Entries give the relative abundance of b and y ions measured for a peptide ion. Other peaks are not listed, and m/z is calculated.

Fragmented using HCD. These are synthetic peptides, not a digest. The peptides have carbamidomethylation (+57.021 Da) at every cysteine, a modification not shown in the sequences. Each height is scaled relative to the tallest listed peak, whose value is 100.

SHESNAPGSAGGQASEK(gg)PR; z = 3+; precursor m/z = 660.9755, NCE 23
moz: 225.098; intensity: 20; ann: b2
moz: 272.172; intensity: 30; ann: y2
moz: 354.141; intensity: 9; ann: b3
moz: 365.696; intensity: 8; ann: y5^2
moz: 390.667; intensity: 3; ann: b8^2
moz: 401.214; intensity: 12; ann: y6^2
moz: 434.183; intensity: 7; ann: b9^2
moz: 441.173; intensity: 2; ann: b4
moz: 465.244; intensity: 8; ann: y7^2
moz: 469.702; intensity: 10; ann: b10^2
moz: 493.754; intensity: 15; ann: y8^2
moz: 498.212; intensity: 14; ann: b11^2
moz: 514.310; intensity: 17; ann: y3
moz: 522.265; intensity: 25; ann: y9^2
moz: 526.723; intensity: 11; ann: b12^2
moz: 557.784; intensity: 9; ann: y10^2
moz: 590.753; intensity: 36; ann: b13^2
moz: 601.300; intensity: 7; ann: y11^2
moz: 626.253; intensity: 100; ann: b6
moz: 643.352; intensity: 16; ann: y4
moz: 669.787; intensity: 14; ann: b15^2
moz: 678.337; intensity: 56; ann: y13^2
moz: 713.855; intensity: 8; ann: y14^2
moz: 723.306; intensity: 5; ann: b7
moz: 730.384; intensity: 64; ann: y5
moz: 734.308; intensity: 4; ann: b16^2
moz: 770.877; intensity: 5; ann: y15^2
moz: 780.327; intensity: 3; ann: b8
moz: 801.421; intensity: 57; ann: y6
moz: 814.393; intensity: 14; ann: y16^2
moz: 855.377; intensity: 23; ann: b17^2
moz: 867.359; intensity: 12; ann: b9
moz: 878.914; intensity: 31; ann: y17^2
moz: 929.480; intensity: 10; ann: y7
moz: 938.396; intensity: 18; ann: b10
moz: 986.501; intensity: 10; ann: y8
moz: 995.418; intensity: 11; ann: b11
moz: 1043.523; intensity: 23; ann: y9
moz: 1052.439; intensity: 9; ann: b12
moz: 1114.560; intensity: 4; ann: y10
moz: 1180.498; intensity: 7; ann: b13
moz: 1251.535; intensity: 3; ann: b14
moz: 1258.613; intensity: 4; ann: y12

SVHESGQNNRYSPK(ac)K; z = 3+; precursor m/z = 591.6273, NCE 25
moz: 147.113; intensity: 8; ann: y1
moz: 159.113; intensity: 25; ann: y2^2
moz: 187.108; intensity: 8; ann: b2
moz: 324.167; intensity: 38; ann: b3
moz: 453.209; intensity: 17; ann: b4
moz: 540.241; intensity: 8; ann: b5
moz: 617.320; intensity: 17; ann: y10^2
moz: 660.836; intensity: 67; ann: y11^2
moz: 680.305; intensity: 12; ann: b12^2
moz: 725.358; intensity: 100; ann: y12^2
moz: 793.887; intensity: 79; ann: y13^2
moz: 813.885; intensity: 17; ann: b14^2

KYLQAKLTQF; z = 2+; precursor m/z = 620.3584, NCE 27
moz: 166.086; intensity: 21; ann: y1
moz: 292.166; intensity: 45; ann: b2
moz: 294.145; intensity: 45; ann: y2
moz: 395.193; intensity: 28; ann: y3
moz: 405.250; intensity: 40; ann: b3
moz: 423.266; intensity: 4; ann: b7^2
moz: 473.790; intensity: 13; ann: b8^2
moz: 474.779; intensity: 4; ann: y8^2
moz: 508.277; intensity: 9; ann: y4
moz: 533.308; intensity: 21; ann: b4
moz: 537.819; intensity: 75; ann: b9^2
moz: 556.311; intensity: 4; ann: y9^2
moz: 604.345; intensity: 49; ann: b5
moz: 636.372; intensity: 40; ann: y5
moz: 707.409; intensity: 60; ann: y6
moz: 732.440; intensity: 30; ann: b6
moz: 835.467; intensity: 51; ann: y7
moz: 845.524; intensity: 40; ann: b7
moz: 946.572; intensity: 53; ann: b8
moz: 948.551; intensity: 100; ann: y8
moz: 1074.631; intensity: 6; ann: b9
moz: 1111.615; intensity: 66; ann: y9

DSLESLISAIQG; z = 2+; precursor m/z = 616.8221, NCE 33
moz: 203.066; intensity: 15; ann: b2
moz: 204.098; intensity: 100; ann: y2
moz: 316.150; intensity: 17; ann: b3
moz: 317.182; intensity: 22; ann: y3
moz: 388.219; intensity: 5; ann: y4
moz: 445.193; intensity: 21; ann: b4
moz: 475.251; intensity: 8; ann: y5
moz: 532.225; intensity: 11; ann: b5
moz: 645.309; intensity: 35; ann: b6
moz: 758.393; intensity: 17; ann: b7
moz: 845.425; intensity: 5; ann: b8
moz: 916.462; intensity: 7; ann: b9

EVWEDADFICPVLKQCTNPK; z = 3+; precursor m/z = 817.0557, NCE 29
moz: 147.113; intensity: 6; ann: y1
moz: 229.118; intensity: 18; ann: b2
moz: 244.166; intensity: 27; ann: y2
moz: 415.198; intensity: 9; ann: b3
moz: 438.224; intensity: 3; ann: y7^2
moz: 459.256; intensity: 2; ann: y4
moz: 494.766; intensity: 4; ann: y8^2
moz: 544.240; intensity: 6; ann: b4
moz: 592.826; intensity: 21; ann: y10^2
moz: 619.287; intensity: 6; ann: y5
moz: 659.267; intensity: 2; ann: b5
moz: 672.842; intensity: 41; ann: y11^2
moz: 729.384; intensity: 26; ann: y12^2
moz: 747.345; intensity: 12; ann: y6
moz: 802.918; intensity: 46; ann: y13^2
moz: 845.331; intensity: 2; ann: b7
moz: 860.431; intensity: 49; ann: y14^2
moz: 875.440; intensity: 19; ann: y7
moz: 895.950; intensity: 49; ann: y15^2
moz: 953.464; intensity: 100; ann: y16^2
moz: 988.524; intensity: 11; ann: y8
moz: 1017.985; intensity: 62; ann: y17^2
moz: 1087.593; intensity: 4; ann: y9
moz: 1103.501; intensity: 3; ann: b18^2
moz: 1111.024; intensity: 51; ann: y18^2
moz: 1184.646; intensity: 49; ann: y10
moz: 1344.676; intensity: 32; ann: y11
moz: 1457.760; intensity: 6; ann: y12

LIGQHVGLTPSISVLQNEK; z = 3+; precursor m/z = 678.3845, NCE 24
moz: 147.113; intensity: 3; ann: y1
moz: 227.175; intensity: 13; ann: b2
moz: 276.155; intensity: 2; ann: y2
moz: 365.708; intensity: 1; ann: y6^2
moz: 390.198; intensity: 13; ann: y3
moz: 409.224; intensity: 3; ann: y7^2
moz: 409.748; intensity: 2; ann: b8^2
moz: 460.272; intensity: 10; ann: b9^2
moz: 465.766; intensity: 4; ann: y8^2
moz: 508.798; intensity: 4; ann: b10^2
moz: 518.257; intensity: 20; ann: y4
moz: 549.314; intensity: 8; ann: b5
moz: 552.314; intensity: 16; ann: b11^2
moz: 557.809; intensity: 100; ann: y10^2
moz: 608.333; intensity: 8; ann: y11^2
moz: 608.856; intensity: 8; ann: b12^2
moz: 631.341; intensity: 74; ann: y5
moz: 648.383; intensity: 7; ann: b6
moz: 652.372; intensity: 13; ann: b13^2
moz: 693.385; intensity: 3; ann: y13^2
moz: 701.906; intensity: 4; ann: b14^2
moz: 705.404; intensity: 4; ann: b7
moz: 730.409; intensity: 31; ann: y6
moz: 758.448; intensity: 3; ann: b15^2
moz: 811.449; intensity: 3; ann: y15^2
moz: 817.441; intensity: 95; ann: y7
moz: 903.989; intensity: 26; ann: y17^2
moz: 919.536; intensity: 71; ann: b9
moz: 930.525; intensity: 20; ann: y8
moz: 960.531; intensity: 4; ann: y18^2
moz: 1017.557; intensity: 16; ann: y9
moz: 1103.621; intensity: 16; ann: b11
moz: 1114.610; intensity: 28; ann: y10
moz: 1215.658; intensity: 2; ann: y11
moz: 1216.705; intensity: 5; ann: b12
moz: 1385.763; intensity: 2; ann: y13

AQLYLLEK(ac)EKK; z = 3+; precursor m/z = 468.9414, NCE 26
moz: 147.113; intensity: 4; ann: y1
moz: 200.103; intensity: 33; ann: b2
moz: 275.208; intensity: 7; ann: y2
moz: 287.682; intensity: 1; ann: y4^2
moz: 313.187; intensity: 4; ann: b3
moz: 352.203; intensity: 1; ann: y5^2
moz: 404.250; intensity: 2; ann: y3
moz: 408.745; intensity: 6; ann: y6^2
moz: 465.287; intensity: 20; ann: y7^2
moz: 546.819; intensity: 39; ann: y8^2
moz: 574.356; intensity: 7; ann: y4
moz: 589.334; intensity: 1; ann: b5
moz: 603.361; intensity: 100; ann: y9^2
moz: 667.390; intensity: 8; ann: y10^2
moz: 703.398; intensity: 16; ann: y5
moz: 816.483; intensity: 22; ann: y6
moz: 929.567; intensity: 21; ann: y7
moz: 1092.630; intensity: 4; ann: y8

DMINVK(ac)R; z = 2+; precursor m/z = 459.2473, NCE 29
moz: 175.119; intensity: 10; ann: y1
moz: 247.075; intensity: 43; ann: b2
moz: 336.214; intensity: 5; ann: y5^2
moz: 345.224; intensity: 13; ann: y2
moz: 360.159; intensity: 3; ann: b3
moz: 444.293; intensity: 21; ann: y3
moz: 558.336; intensity: 100; ann: y4
moz: 671.420; intensity: 72; ann: y5

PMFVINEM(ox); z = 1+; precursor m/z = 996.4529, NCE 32
moz: 166.053; intensity: 9; ann: y1
moz: 229.101; intensity: 41; ann: b2
moz: 295.096; intensity: 7; ann: y2
moz: 376.169; intensity: 100; ann: b3
moz: 409.139; intensity: 12; ann: y3
moz: 475.237; intensity: 68; ann: b4
moz: 522.223; intensity: 7; ann: y4
moz: 588.321; intensity: 16; ann: b5
moz: 702.364; intensity: 3; ann: b6
moz: 831.407; intensity: 3; ann: b7